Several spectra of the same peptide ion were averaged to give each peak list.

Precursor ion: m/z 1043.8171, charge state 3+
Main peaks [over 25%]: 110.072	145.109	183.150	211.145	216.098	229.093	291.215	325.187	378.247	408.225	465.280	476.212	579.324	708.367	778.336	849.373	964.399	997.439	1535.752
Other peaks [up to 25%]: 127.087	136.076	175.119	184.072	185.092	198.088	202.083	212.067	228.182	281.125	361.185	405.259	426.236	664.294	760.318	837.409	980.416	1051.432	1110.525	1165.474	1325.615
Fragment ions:
mz,ion
291.215,y1
378.247,y2
465.280,y3
579.324,y4
708.367,y5
837.409,y6
997.439,y7
1110.525,y8
1325.615,y10
1535.752,y12
361.185,b2
476.212,b3
664.294,b5
778.336,b6
849.373,b7
964.399,b8
1051.432,b9
1165.474,b10
980.416,y7-NH3
760.318,b6-H2O
183.150,int IP-CO
184.072,int SN-H2O
198.088,int TN-H2O
202.083,int SN
211.145,int IP
216.098,int TN
229.093,int NN
325.187,int PIN
426.236,int PINT
145.109,whole tag
Top candidate: (itraq4)-TDDSTNADSNNTTIPINTIC(cam)EENSSK(itraq4) - confident
Modifications: an iTRAQ 4-plex tag on the N-terminus, carbamidomethylation on C20 and an iTRAQ 4-plex tag on K26 | Elemental formula: C119[13C]6H205N35[15N]2O54S | Monoisotopic mass: 3128.4295 Da | Intensity explained: 84% | Bonds covered: 18 of 25 | Stretches of unproven order: T1-D2, S4-T5, N11-I14, P15-I16, N17-T18

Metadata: organism=Plasmodium falciparum. The data were collected using HCD fragmentation.